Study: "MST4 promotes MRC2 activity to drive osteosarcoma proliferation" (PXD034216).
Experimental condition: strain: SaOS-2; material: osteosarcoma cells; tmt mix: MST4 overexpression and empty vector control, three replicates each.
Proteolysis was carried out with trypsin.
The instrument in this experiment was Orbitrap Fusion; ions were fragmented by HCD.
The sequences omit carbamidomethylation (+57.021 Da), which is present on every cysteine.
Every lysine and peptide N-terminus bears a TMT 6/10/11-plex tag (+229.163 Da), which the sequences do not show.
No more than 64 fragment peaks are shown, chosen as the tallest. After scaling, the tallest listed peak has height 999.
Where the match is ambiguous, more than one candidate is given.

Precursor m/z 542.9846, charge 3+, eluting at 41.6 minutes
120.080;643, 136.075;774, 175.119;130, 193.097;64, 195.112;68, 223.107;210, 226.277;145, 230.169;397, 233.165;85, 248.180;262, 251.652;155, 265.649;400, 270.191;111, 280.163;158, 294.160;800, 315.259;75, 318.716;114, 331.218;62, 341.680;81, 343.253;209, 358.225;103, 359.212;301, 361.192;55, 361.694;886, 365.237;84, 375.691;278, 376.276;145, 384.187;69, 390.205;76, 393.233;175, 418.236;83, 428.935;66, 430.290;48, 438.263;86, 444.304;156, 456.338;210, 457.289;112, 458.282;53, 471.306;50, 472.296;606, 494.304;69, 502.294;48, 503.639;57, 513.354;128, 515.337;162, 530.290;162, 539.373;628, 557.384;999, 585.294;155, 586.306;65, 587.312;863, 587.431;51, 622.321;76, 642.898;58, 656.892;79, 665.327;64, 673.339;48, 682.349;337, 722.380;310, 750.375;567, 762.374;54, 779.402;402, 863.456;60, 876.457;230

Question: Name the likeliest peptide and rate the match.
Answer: LITPPPPPPSPER - confident

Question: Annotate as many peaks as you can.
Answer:
557.38 b3
539.37 b3-H2O
779.40 y7
230.17 cleaved tag
682.35 y6
876.46 y8
456.34 b2
343.25 b1
585.29 y5
175.12 y1
341.68 y6 2+
390.21 y7 2+
315.26 a1
384.19 y3-NH3
586.31 y11 2+
665.33 y6-NH3
762.37 y7-NH3